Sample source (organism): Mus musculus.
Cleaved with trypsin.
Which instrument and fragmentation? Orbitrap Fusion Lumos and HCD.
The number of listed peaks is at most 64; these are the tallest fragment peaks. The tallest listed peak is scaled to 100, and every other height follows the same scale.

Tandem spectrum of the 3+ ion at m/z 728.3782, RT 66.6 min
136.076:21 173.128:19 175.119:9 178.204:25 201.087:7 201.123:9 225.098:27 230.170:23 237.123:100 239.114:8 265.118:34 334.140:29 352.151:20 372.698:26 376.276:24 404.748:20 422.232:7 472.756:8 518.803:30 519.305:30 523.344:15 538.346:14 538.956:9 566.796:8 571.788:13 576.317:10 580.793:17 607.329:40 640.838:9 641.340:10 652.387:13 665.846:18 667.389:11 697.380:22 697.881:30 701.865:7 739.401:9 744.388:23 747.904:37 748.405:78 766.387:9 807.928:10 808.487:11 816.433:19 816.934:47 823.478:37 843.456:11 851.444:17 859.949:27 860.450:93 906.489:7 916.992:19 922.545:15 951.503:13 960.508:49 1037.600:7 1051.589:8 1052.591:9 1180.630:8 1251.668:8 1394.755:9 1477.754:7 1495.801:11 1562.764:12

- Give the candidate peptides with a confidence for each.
  TYSISHTLEDLDREFK[+229.1629]
Chance of being right: 99%
Lower-ranked matches: none found

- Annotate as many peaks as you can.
  237.123 is a(2), 747.904 is y(10)++, 265.118 is b(2), 519.305 is y(6)++ iso1, 697.881 is y(9)++ iso1, 518.803 is y(6)++, 334.140 is b(3)-H2O, 859.949 is y(12)++, 376.276 is y(1), 230.170 is whole tag, 697.380 is y(9)++, 136.076 is immonium Y, 352.151 is b(3), 404.748 is y(4)++, 816.433 is y(11)++, 851.444 is y(12)-NH3++, 523.344 is y(2), 652.387 is y(3), 951.503 is y(14)-NH3++, 808.487 is y(4), 641.340 is y(8)++ iso1, 576.317 is y(7)++, 640.838 is y(8)++, 906.489 is y(5)-NH3

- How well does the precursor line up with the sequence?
  Using the theoretical m/z of 728.3776, one obtains an error of +0.9 ppm.

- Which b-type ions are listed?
  b2 and b3.

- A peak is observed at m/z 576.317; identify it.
  The peak at m/z 576.317 is assigned to y(7)++, which represents the last 7 residues (DLDREFK), charge 2+.

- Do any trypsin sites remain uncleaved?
  Uncut after R13; total 1.